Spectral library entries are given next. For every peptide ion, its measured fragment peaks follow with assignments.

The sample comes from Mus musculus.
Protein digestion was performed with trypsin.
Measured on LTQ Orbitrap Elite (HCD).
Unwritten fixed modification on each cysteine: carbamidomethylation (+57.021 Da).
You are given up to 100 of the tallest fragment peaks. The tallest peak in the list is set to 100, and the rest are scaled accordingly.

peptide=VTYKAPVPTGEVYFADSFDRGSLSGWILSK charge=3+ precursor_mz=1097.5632
{129.102, 44} <y(1)-H2O>
{136.076, 28} <imm. Y>
{147.113, 8} <y(1)>
{151.627, 3}
{151.682, 5}
{155.118, 4}
{159.092, 10} <imm. W>
{169.097, 4} <int AP>
{169.133, 5} <int PV-CO>
{171.113, 4} <int PT-CO>
{173.129, 3} <a(2)>
{178.282, 7}
{181.097, 6} <int PT-H2O>
{183.113, 4} <b(2)-H2O>
{197.128, 6} <int PV>
{199.108, 4} <int PT>
{201.123, 8} <b(2)>
{228.134, 4}
{234.145, 16} <y(2)>
{292.166, 41} <int YK>
{345.192, 5}
{346.176, 20} <b(3)-H2O>
{347.229, 17} <y(3)>
{363.203, 7} <int YKA>
{364.192, 3}
{385.174, 11} <int PTGE>
{393.215, 5} <int TYK>
{396.260, 4} <int KAPV>
{446.241, 4}
{460.313, 8} <y(4)>
{464.252, 6} <int TYKA>
{484.241, 8} <int PTGEV>
{492.281, 17} <b(4)>
{535.324, 7} <a(5)>
{545.309, 30} <b(5)-H2O>
{563.319, 75} <b(5)>
{581.294, 4} <int PVPTGE>
{602.341, 4} <y(11)++>
{647.305, 4} <int PTGEVY>
{660.370, 5} <b(6)>
{680.360, 5}
{703.411, 5} <y(6)>
{731.427, 3}
{759.439, 14} <b(7)>
{776.910, 7} <b(14)++>
{790.445, 5} <y(7)>
{794.379, 4}
{843.427, 3}
{844.763, 3}
{845.086, 6}
{865.416, 4}
{902.879, 9}
{969.502, 10}
{976.497, 7} <y(27)+++>
{980.440, 5}
{982.960, 6}
{999.511, 8}
{1022.976, 6}
{1025.002, 4} <y(18)++>
{1025.507, 6} <y(18)++ M+1>
{1030.861, 3} <y(28)+++>
{1036.976, 4}
{1047.550, 3}
{1074.547, 5} <y(19)++>
{1088.034, 3}
{1088.557, 6}
{1093.519, 6}
{1094.546, 4}
{1112.592, 4}
{1150.053, 3}
{1150.561, 5}
{1167.578, 7} <y(21)++>
{1177.561, 4}
{1183.617, 6}
{1203.675, 7} <y(11)>
{1218.593, 4}
{1248.121, 3}
{1248.611, 6}
{1257.611, 10} <y(23)-H2O++>
{1266.621, 93} <y(23)++>
{1291.641, 4}
{1316.158, 6} <y(24)++>
{1319.675, 3}
{1323.145, 3} <b(25)++>
{1338.217, 4}
{1355.684, 4} <y(25)-H2O++>
{1356.174, 8} <y(25)-NH3++>
{1364.682, 100} <y(25)++>
{1400.199, 34} <y(26)++>
{1407.708, 3}
{1416.184, 4} <b(26)++>
{1464.255, 4} <y(27)++>
{1464.743, 8}
{1472.724, 4} <b(27)++>
{1529.779, 3}
{1552.807, 12} <b(14)>
{1554.803, 3}
{1667.818, 4} <y(15)>
{1738.863, 6} <b(16)>
{1885.930, 5} <y(17)>
Match probability: 99%

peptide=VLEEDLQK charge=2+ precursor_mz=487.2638
{120.081, 6}
{127.087, 4}
{129.066, 4}
{129.102, 98} <y(1)-H2O>
{130.086, 17} <y(1)-NH3>
{131.082, 4}
{131.118, 9}
{133.043, 7}
{136.076, 18}
{141.102, 4}
{143.118, 14}
{147.113, 25} <y(1)>
{155.082, 6}
{159.091, 4}
{159.113, 18}
{171.113, 10}
{173.128, 16}
{175.119, 24}
{178.276, 18}
{178.296, 18}
{185.092, 5}
{185.165, 94} <a(2)>
{187.108, 8}
{195.113, 7}
{201.124, 7}
{213.087, 4}
{213.160, 29} <b(2)>
{215.139, 10}
{222.124, 7}
{225.123, 4}
{226.120, 6}
{226.155, 13}
{228.099, 6}
{238.141, 8}
{240.134, 24}
{242.150, 13}
{243.133, 7}
{244.165, 51}
{257.161, 7} <y(2)-H2O>
{258.145, 16} <y(2)-NH3>
{261.091, 4}
{272.173, 6}
{275.172, 13} <y(2)>
{312.166, 6}
{351.168, 9}
{355.201, 5}
{356.109, 6} <int EED-H2O>
{369.177, 14}
{374.118, 8} <int EED>
{387.189, 5}
{388.255, 9} <y(3)>
{400.234, 5}
{421.223, 7}
{437.732, 4} <y(7)++>
{438.231, 6}
{440.902, 8}
{441.201, 5}
{443.236, 8}
{469.190, 5}
{469.251, 11}
{472.920, 4}
{478.254, 6} <precursor-H2O++>
{482.749, 6}
{503.283, 11} <y(4)>
{529.287, 4}
{530.307, 6}
{531.314, 7}
{557.288, 6}
{562.946, 4}
{570.326, 5}
{573.282, 4}
{575.321, 6}
{588.329, 5}
{590.345, 4}
{595.288, 5}
{603.311, 6}
{611.824, 6}
{614.310, 4} <y(5)-H2O>
{617.318, 5}
{632.323, 27} <y(5)>
{659.341, 5}
{660.351, 9}
{665.341, 5}
{696.338, 7}
{699.362, 5} <b(6)>
{705.371, 4}
{717.370, 6}
{729.373, 11}
{730.386, 15}
{731.391, 28}
{743.354, 18} <y(6)-H2O>
{757.870, 6}
{761.364, 100} <y(6)>
{792.874, 6}
{793.393, 8}
{804.439, 8}
{842.421, 7}
{844.410, 4}
{874.447, 42} <y(7)>
{933.498, 5}
Match probability: 99%